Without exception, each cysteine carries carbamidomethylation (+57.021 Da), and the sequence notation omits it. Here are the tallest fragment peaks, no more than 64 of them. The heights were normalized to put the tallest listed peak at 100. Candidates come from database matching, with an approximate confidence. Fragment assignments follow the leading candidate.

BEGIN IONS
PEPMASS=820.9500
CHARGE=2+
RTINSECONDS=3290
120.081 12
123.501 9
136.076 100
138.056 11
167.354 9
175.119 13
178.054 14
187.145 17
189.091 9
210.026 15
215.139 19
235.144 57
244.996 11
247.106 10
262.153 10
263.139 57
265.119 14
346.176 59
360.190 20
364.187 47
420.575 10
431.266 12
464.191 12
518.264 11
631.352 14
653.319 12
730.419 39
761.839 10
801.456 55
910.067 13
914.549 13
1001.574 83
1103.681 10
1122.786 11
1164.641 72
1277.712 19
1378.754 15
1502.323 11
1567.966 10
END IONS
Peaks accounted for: 175.119 y_1 +R; 262.153 y_2 +S; 631.352 y_5 +QQL; 730.419 y_6 +V; 801.456 y_7 +A; 914.549 y_8 +L; 1001.574 y_9 +S; 1164.641 y_10 +Y; 1277.712 y_11 +L; 1378.754 y_12 +T; 263.139 b_2 +VY; 364.187 b_3 +T; 346.176 b_3-H2O; 235.144 a_2; 187.145 internal-TL-CO; 215.139 internal-TL; 247.106 internal-YT-H2O; 265.119 internal-YT; 136.076 immonium Y
Call: VYTLYSLAVQQLSR
Confidence: 0.90
Not ruled out: none close
Elemental formula: C75H121N19O22 | Precursor error: -4.8 ppm | Intensity explained: 76% | Bonds covered: 10 of 13 | From protein: Dynein axonemal heavy chain 2 (DNAH2, Q9P225) | Order not fixed by the main ion series: V1-Y2, Q10-L12

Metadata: organism=Homo sapiens. Sample details: material: ejaculated spermatozoa. Cleavage enzyme: trypsin. Spectra were acquired by HCD fragmentation.